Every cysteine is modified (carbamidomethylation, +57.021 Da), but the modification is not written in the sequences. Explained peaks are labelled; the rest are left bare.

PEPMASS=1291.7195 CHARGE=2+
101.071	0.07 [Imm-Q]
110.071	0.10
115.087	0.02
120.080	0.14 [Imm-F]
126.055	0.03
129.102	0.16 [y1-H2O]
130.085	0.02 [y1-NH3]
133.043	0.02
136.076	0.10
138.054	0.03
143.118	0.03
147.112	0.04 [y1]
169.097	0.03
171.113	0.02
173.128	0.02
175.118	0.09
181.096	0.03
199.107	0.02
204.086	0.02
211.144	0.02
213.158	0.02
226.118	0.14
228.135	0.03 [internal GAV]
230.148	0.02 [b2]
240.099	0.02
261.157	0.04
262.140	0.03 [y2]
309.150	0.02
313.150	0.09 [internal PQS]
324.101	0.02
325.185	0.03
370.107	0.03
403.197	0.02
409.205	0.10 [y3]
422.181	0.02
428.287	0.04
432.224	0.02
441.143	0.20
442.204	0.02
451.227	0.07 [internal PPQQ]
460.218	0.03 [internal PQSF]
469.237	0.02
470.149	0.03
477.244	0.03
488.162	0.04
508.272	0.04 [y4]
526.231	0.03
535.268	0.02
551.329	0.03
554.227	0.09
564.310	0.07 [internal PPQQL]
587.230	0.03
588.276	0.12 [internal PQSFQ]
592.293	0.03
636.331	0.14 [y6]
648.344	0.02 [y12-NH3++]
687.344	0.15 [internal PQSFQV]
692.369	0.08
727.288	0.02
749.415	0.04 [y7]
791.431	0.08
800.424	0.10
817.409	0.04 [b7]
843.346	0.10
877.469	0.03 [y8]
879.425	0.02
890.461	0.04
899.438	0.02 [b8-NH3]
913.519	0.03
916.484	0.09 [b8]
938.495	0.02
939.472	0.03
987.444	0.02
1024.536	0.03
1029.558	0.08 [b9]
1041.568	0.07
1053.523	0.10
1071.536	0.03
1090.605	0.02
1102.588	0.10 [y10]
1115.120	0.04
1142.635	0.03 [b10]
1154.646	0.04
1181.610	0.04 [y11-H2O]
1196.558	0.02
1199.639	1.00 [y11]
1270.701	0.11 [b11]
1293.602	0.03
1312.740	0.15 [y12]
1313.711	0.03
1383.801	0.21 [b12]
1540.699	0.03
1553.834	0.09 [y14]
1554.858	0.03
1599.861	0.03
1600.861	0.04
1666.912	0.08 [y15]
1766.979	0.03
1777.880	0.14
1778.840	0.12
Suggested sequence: TKPQSFQVILQLPPQQLGAVFDK (confidence 99%)
Calculated mass: 2581.4268 Da | Share of listed intensity explained: 54% | Bonds covered: 15 of 22 | From protein: Symplekin (SYMPK, Q92797) | Protein's organism: Homo sapiens

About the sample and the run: Sample source (organism): Homo sapiens. Sample conditions: run type: fraction series; strain: MHCC97H; material: cells; health: hepatocellular carcinoma; method: Q Exactive, data-dependent LC-MS/MS. Frag. method: HCD.